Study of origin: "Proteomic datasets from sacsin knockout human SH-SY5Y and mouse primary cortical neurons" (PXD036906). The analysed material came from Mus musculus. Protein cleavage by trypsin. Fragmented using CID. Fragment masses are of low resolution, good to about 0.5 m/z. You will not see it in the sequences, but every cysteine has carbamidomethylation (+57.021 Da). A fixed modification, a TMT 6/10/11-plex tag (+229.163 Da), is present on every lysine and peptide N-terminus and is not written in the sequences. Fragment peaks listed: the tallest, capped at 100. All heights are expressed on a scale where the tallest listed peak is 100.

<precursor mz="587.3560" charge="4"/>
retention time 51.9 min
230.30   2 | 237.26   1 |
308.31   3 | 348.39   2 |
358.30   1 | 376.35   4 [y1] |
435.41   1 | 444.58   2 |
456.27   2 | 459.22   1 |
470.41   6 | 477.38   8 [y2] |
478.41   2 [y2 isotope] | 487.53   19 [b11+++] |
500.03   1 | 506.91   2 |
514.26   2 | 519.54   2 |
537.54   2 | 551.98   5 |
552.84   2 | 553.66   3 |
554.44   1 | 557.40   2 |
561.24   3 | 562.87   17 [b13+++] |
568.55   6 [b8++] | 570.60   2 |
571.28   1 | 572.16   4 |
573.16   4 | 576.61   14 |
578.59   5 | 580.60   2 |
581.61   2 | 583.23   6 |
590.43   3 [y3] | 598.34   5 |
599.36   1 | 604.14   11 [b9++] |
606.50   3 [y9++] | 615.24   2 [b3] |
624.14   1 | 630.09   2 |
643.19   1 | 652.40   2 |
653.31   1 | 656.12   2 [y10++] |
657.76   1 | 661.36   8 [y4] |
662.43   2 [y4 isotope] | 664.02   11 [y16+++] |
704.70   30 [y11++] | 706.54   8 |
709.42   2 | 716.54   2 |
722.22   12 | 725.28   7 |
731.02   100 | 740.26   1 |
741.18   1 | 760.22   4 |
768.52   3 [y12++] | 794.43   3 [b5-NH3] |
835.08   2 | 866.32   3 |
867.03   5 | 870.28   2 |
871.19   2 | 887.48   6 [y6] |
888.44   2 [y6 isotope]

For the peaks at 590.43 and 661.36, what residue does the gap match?
The gap comes to 70.93. The residue that fits is alanine (A), residue mass 71.04.

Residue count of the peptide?
The peptide is 17 residues long.

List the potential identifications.
QTRPVQPVAPRPEALTK
Confidence: secure, 99%